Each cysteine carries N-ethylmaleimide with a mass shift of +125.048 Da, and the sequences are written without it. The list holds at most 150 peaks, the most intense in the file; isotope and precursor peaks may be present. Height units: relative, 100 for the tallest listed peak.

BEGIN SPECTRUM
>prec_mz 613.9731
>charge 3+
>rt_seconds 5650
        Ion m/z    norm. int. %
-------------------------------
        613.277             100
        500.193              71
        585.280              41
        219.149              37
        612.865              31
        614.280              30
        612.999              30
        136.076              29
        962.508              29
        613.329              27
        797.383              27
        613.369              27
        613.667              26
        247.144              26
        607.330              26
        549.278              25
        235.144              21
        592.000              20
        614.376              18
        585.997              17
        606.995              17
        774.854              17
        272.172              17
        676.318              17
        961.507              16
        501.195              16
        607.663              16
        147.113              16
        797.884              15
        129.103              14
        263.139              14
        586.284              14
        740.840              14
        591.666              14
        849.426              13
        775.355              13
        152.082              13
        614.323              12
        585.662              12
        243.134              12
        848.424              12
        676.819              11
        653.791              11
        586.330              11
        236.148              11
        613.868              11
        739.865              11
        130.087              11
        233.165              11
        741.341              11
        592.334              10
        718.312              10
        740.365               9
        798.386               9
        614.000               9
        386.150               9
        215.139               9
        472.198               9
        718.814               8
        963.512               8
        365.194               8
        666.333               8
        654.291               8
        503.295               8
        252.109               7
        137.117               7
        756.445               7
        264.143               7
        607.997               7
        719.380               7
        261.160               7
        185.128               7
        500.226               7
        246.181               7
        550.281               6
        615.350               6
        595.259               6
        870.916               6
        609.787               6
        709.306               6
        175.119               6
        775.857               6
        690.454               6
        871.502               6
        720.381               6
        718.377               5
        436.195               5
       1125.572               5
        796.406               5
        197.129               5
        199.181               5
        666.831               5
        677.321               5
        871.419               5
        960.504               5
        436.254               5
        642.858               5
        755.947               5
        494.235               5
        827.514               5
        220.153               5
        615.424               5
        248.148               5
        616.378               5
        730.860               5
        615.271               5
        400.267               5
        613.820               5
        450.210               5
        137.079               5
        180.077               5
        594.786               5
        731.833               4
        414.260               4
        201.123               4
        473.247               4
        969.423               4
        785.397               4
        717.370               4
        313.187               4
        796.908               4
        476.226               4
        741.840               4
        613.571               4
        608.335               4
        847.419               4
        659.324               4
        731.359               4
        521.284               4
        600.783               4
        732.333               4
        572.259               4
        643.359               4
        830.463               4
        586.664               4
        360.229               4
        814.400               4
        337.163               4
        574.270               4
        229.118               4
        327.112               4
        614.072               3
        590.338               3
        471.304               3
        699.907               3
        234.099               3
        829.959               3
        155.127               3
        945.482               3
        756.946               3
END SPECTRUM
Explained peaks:
185.128 → y1 +R[Label:13C(6)15N(4)]
717.370 → y5
830.463 → y6 +L
945.482 → y7 +D
473.247 → y7²⁺
594.786 → y9²⁺ +DQ
676.318 → y10²⁺ +Y
740.840 → y11²⁺ +E
797.383 → y12²⁺ +L
870.916 → y13²⁺ +F
247.144 → b2 +VF
360.229 → b3 +L
731.833 → y11-H2O²⁺
219.149 → a2
136.076 → Y immonium
137.079 → Y immonium 13C
220.153 → a2 13C
248.148 → b2 13C
676.819 → y10²⁺ 13C
677.321 → y10²⁺ 13C2
732.333 → y11-H2O²⁺ 13C
741.341 → y11²⁺ 13C
741.840 → y11²⁺ 13C2
797.884 → y12²⁺ 13C
798.386 → y12²⁺ 13C2
871.419 → y13²⁺ 13C
Rank 1: VFLEYDQDLCAK[Label:13C(6)15N(2)]PR[Label:13C(6)15N(4)] (confidence 0.99)
Formula: C70[13C]12H124N14[15N]6O25S | Theoretical neutral mass: 1838.8992 Da | Error: -0.9 ppm | Intensity explained: 17% | Bond coverage: 9 of 13 | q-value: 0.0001 | Protein: Sorting nexin 6, isoform B (Snx6, M9NDI3) | Position in protein: 207-220 | Observed mass: 1838.897 Da | Order taken from the database: D6-Q7, C10-P13

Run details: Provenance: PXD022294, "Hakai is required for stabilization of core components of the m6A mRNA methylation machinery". The sample analysed here came from Drosophila melanogaster. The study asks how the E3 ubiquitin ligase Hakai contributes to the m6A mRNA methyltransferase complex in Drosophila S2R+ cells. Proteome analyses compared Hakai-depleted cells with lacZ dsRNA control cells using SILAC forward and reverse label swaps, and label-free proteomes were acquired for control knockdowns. Sample details: strain: S2R+; material: cells; silac mix: Hakai knockdown (heavy) vs lacZ control knockdown (light), forward. The digest was prepared with trypsin. The instrument was Q Exactive Plus, and the fragmentation method was HCD.